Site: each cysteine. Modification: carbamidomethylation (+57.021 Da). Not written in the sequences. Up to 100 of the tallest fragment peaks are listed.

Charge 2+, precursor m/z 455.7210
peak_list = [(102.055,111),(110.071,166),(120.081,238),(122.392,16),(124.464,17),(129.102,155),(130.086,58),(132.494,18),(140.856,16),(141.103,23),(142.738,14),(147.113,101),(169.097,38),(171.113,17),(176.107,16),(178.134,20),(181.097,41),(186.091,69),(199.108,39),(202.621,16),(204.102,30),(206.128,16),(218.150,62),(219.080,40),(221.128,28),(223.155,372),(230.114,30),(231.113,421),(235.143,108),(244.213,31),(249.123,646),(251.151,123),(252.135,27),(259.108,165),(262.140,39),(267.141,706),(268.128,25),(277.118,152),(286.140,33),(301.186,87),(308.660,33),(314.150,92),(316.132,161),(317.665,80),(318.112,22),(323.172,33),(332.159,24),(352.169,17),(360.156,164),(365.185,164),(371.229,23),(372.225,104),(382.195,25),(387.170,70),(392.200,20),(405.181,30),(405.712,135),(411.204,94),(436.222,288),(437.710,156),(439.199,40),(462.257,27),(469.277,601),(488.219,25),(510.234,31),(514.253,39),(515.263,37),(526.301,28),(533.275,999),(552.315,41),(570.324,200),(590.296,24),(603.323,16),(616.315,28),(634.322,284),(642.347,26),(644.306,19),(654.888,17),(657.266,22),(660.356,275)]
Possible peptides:
  EFTPAM[+15.9949]AK 0.99
Calculated monoisotopic mass: 909.4266 Da | Bond coverage: 6 of 7 | Protein match: pyruvate dehydrogenase (NADP(+)) (EHI_051060, C4LTX6) | Taxon: Entamoeba histolytica | Observed mass: 909.427 Da
Ions assigned: 102.06 [a1+], 120.08 [imm(F)], 129.10 [y1-H2O+], 130.09 [y1-NH3+], 141.10 [internal PA-CO], 147.11 [y1+], 169.10 [internal PA], 171.11 [internal TP-CO], 181.10 [internal TP-H2O], 199.11 [internal TP], 218.15 [y2+], 219.08 [internal AM[+15.9949]], 235.14 [y5-CH4SO++], 249.12 [a2+], 259.11 [b2-H2O+], 267.14 [y5++], 277.12 [b2+], 301.19 [y3-CH4SO+], 308.66 [y6-H2O++], 316.13 [internal PAM[+15.9949]], 317.67 [y6++], 360.16 [b3-H2O+], 365.19 [y3+], 372.23 [y4-CH4SO+], 382.20 [y7-H2O++], 387.17 [internal PAM[+15.9949]A], 436.22 [y4+], 469.28 [y5-CH4SO+], 533.28 [y5+], 570.32 [y6-CH4SO+], 616.32 [y6-H2O+], 634.32 [y6+]

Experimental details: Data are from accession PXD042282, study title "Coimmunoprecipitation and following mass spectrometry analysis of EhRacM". Organism of origin: Entamoeba histolytica HM-1:IMSS. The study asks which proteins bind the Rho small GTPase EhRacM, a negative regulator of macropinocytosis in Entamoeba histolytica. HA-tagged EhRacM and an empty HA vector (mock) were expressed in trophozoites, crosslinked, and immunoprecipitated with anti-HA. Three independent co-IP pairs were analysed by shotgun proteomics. Recorded for this sample: strain: HM-1:IMSS; material: trophozoites; genotype: empty vector (pEhEx-HA mock); treatment: DSP crosslinking; medium: BIS medium; extract: anti-HA co-immunoprecipitation eluate. The protease used was trypsin. Mass spectrometer: Orbitrap Fusion Lumos.